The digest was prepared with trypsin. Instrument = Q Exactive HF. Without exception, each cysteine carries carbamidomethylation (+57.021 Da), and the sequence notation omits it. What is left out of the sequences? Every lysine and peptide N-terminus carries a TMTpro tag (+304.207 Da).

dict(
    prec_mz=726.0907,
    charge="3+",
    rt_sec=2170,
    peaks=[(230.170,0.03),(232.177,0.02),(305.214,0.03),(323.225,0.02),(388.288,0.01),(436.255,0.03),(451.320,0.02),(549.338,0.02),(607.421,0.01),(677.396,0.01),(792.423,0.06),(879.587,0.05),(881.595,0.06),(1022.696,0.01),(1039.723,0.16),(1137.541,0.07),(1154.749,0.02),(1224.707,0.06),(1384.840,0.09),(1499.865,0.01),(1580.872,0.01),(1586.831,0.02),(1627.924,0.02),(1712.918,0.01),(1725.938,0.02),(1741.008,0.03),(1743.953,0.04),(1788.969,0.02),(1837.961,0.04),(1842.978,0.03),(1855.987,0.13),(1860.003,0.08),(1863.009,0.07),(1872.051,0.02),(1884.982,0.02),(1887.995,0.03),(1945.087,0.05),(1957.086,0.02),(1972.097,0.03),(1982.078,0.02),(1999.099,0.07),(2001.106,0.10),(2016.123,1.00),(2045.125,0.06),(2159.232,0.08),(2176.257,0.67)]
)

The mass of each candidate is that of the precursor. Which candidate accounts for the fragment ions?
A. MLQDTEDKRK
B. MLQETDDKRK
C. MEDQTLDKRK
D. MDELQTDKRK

A (MLQDTEDKRK). Tally of matched b and y ions: 14 for A, 12 for B, 8 for C and 8 for D.

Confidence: high, 99%
Fragment assignments: 305.214 is intact tag; 436.255 is b1; 451.320 is y1; 549.338 is b2; 607.421 is y2; 677.396 is b3; 792.423 is b4; 1022.696 is y3-NH3; 1039.723 is y3; 1137.541 is b7; 1154.749 is y4; 1384.840 is y6; 1499.865 is y7; 1627.924 is y8; 1725.938 is b9; 1741.008 is y9; 2176.257 is parent